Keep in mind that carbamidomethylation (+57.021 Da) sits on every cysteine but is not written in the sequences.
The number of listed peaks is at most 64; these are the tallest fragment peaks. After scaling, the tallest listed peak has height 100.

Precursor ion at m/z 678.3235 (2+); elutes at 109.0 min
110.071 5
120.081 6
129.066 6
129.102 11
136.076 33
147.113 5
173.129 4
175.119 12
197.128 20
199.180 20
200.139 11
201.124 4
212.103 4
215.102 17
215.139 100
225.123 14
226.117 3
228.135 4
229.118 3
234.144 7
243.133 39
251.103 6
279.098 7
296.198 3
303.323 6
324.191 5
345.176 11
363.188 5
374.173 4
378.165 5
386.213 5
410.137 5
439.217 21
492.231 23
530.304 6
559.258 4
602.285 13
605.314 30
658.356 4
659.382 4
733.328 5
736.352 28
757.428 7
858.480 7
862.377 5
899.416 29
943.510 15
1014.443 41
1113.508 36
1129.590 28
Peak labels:
y1 +K 147.113
y2 +S 234.144
y3 +E 363.188
y4 +E 492.231
y5 +L 605.314
y6 +M 736.352
y7 +Y 899.416
y8 +D 1014.443
y9 +V 1113.508
b2 +EI 243.133
y1-H2O 129.102
y3-H2O 345.176
b2-H2O 225.123
b3-H2O 324.191
b4-H2O 439.217
b5-H2O 602.285
b6-H2O 733.328
a2 215.139
int VD 215.102
int DY-CO 251.103
int DY 279.098
int MLE 374.173
int VDY 378.165
int DYM 410.137
imm Y 136.076
Call: EIVDYMLEESK
Confidence: very strong, 99%
Elemental formula: C59H94N12O22S
Mass error: -0.1 ppm
Bonds covered: 9 of 10
Neutral mass: 1354.632 Da

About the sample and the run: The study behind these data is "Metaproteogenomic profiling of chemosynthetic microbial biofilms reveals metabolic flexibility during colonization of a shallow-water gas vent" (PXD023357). Conditions of this sample: organism: microbial mat metagenome (Epsilon- and Gammaproteobacteria); material: filamentous microbial biofilm; setting: shallow-water marine gas vent, about 3 m depth; extract: total protein, Laemmli buffer and urea, in-gel trypsin digest; method: label-free nanoLC-MS/MS, C18, Q Exactive HF, data-dependent acquisition. The proteins underwent trypsin digestion.